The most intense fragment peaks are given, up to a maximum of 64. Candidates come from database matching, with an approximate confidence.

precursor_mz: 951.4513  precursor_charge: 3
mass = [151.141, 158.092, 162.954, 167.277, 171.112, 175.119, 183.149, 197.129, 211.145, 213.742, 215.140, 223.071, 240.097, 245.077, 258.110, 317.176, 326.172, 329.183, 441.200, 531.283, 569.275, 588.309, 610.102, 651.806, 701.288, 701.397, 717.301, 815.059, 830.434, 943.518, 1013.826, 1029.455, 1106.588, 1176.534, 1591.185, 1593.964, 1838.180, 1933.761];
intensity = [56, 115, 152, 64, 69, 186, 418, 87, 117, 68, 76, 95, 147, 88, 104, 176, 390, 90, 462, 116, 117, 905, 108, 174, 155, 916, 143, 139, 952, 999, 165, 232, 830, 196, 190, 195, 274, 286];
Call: EQPLDDEMKEAFQNAYLELGGLGER (prob. 90%)
Modified residues: none
Formula: C123H190N32O44S
Calculated monoisotopic mass: 2851.3334 Da
Intensity explained: 69%
Bonds covered: 8 of 24
Neutral mass: 2851.332 Da
Residues whose order the peaks leave open: E1-Q2, P3-A15, G21-E24
Matched peaks: y1-NH3 at 158.092, int. LG at 171.112, y1 at 175.119, int. PL-CO at 183.149, int. PL at 211.145, b2-H2O at 240.097, int. DE at 245.077, b2 at 258.110, int. PLD at 326.172, int. KEA at 329.183, int. PLDD at 441.200, y5 at 531.283, y6 at 588.309, y7 at 701.397, y8 at 830.434, y9 at 943.518, y10 at 1106.588

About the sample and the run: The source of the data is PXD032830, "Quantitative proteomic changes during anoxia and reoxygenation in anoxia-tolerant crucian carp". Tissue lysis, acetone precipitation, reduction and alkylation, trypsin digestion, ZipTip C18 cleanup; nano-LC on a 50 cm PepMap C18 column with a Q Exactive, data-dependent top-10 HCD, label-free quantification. The sample: organism: Carassius carassius. enzyme=trypsin. Measurements were performed with Q Exactive as the instrument.